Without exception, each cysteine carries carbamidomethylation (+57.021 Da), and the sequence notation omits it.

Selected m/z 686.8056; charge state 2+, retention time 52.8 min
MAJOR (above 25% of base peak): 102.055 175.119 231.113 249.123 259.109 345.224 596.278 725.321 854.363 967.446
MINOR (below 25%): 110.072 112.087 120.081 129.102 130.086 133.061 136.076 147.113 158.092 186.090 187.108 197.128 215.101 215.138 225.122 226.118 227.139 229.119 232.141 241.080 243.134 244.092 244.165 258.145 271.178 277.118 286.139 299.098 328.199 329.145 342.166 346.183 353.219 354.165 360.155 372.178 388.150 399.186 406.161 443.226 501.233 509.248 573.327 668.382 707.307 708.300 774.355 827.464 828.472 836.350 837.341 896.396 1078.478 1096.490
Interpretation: EFELEESYNGR (99%)
Residues whose order the peaks leave open: E1-F2
Ions assigned: 102.055: a(1); 112.087: imm R-NH3; 120.081: imm F; 136.076: imm Y; 158.092: y(1)-NH3; 175.119: y(1); 215.138: internal-EL-CO; 225.122: internal-EL-H2O; 232.141: y(2); 243.134: internal-EL; 249.123: a(2); 259.109: b(2)-H2O; 277.118: b(2); 346.183: y(3); 354.165: internal-ELE-H2O; 372.178: internal-ELE; 388.150: b(3)-H2O; 406.161: b(3); 501.233: b(4)-H2O; 509.248: y(4); 596.278: y(5); 707.307: y(6)-H2O; 708.300: y(6)-NH3; 725.321: y(6); 836.350: y(7)-H2O; 837.341: y(7)-NH3; 854.363: y(7); 967.446: y(8); 1078.478: y(9)-H2O; 1096.490: y(9)

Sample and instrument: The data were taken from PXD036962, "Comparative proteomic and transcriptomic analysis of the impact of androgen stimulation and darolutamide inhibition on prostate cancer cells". Organism: Homo sapiens. Conditions of this sample: strain: VCaP; material: prostate cancer cell line. Proteolytic enzyme: trypsin. For these measurements the instrument was Q Exactive Plus and fragmentation was done by HCD.